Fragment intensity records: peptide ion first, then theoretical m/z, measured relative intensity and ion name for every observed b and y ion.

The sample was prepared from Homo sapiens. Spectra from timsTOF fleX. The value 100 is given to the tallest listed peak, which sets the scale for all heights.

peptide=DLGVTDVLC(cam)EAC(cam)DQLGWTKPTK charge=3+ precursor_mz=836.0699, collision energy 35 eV
286.140 52 b3
385.208 41 b4
486.256 44 b5
574.356 62 y5
601.283 84 b6
700.351 47 b7
813.435 41 b8
817.457 52 y7
847.387 73 y14^2
903.929 8 y15^2
1010.977 100 y17^2
1061.501 46 y18^2
1111.035 70 y19^2
1139.546 62 y20^2
1180.548 73 b21^2

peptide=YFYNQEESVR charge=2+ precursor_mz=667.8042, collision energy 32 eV
274.187 11 y2
311.139 13 b2
361.219 14 y3
474.202 21 b3
490.262 22 y4
588.245 19 b4
619.305 38 y5
716.304 24 b5
747.363 20 y6
845.346 10 b6
861.406 68 y7
974.389 5 b7
1024.469 100 y8
1160.490 11 b9
1171.538 11 y9

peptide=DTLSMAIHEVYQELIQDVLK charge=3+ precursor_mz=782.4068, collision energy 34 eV
260.197 53 y2
330.166 31 b3
358.221 56 y6^2
414.763 50 y7^2
417.198 43 b4
435.213 50 b8^2
474.292 32 y4
479.284 100 y8^2
499.734 48 b9^2
543.314 68 y9^2
548.238 45 b5
549.268 70 b10^2
602.351 95 y5
619.276 20 b6
624.845 45 y10^2
630.800 43 b11^2
694.829 50 b12^2
715.435 70 y6
732.360 34 b7
759.351 48 b13^2
807.430 40 y13^2
815.893 44 b14^2
828.519 45 y7
869.419 41 b8
899.491 43 y15^2
957.562 42 y8
965.011 50 y16^2
993.977 58 b17^2
998.461 29 b9
1008.527 52 y17^2
1065.069 32 y18^2
1085.620 38 y9
1097.530 72 b10
1100.054 29 b19^2
1248.683 31 y10
1260.593 29 b11
1517.694 6 b13

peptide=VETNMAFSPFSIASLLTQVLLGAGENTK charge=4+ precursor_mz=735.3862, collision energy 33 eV
330.166 18 b3
362.203 23 y3
395.209 24 y8^2
444.209 15 b4
451.751 16 y9^2
491.246 7 y4
548.267 23 y5
565.314 16 y11^2
575.249 19 b5
615.838 17 y12^2
619.305 29 y6
646.286 66 b6
672.380 26 y13^2
676.326 100 y7
772.438 12 y15^2
789.410 9 y8
793.355 24 b7
807.957 14 y16^2
864.499 14 y17^2
880.387 23 b8
902.494 51 y9
977.440 7 b9
1001.563 33 y10
1030.075 20 y20^2
1124.508 6 b10
1129.621 6 y11
1211.540 8 b11
1230.669 2 y12
1324.624 8 b12
1343.753 7 y13

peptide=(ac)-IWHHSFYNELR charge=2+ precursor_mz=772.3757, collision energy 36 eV
288.203 89 y2
531.289 47 y4
694.352 59 y5
703.331 54 b5
841.420 100 y6
850.399 66 b6
1013.463 47 b7
1256.548 40 b9

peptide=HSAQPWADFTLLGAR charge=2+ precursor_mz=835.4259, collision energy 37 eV
424.194 72 b4
777.462 94 y7
778.363 79 b7
892.489 100 y8
1246.658 28 y11

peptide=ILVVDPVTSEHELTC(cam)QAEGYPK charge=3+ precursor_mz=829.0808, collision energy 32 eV
227.175 30 b2
326.244 100 b3
425.312 29 b4
540.339 30 b5
593.293 37 y5
595.824 53 b11^2
716.888 56 b13^2
781.351 41 y13^2
792.389 18 y7
824.867 62 y14^2
875.391 36 y15^2
973.452 48 y17^2
1030.965 33 y18^2
1080.499 62 y19^2
1130.034 65 y20^2
1166.551 28 y10

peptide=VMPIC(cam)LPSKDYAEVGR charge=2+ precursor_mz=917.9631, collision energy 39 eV
714.368 100 b6
898.453 55 b8
937.474 28 y8
1121.559 29 y10
1234.643 27 y11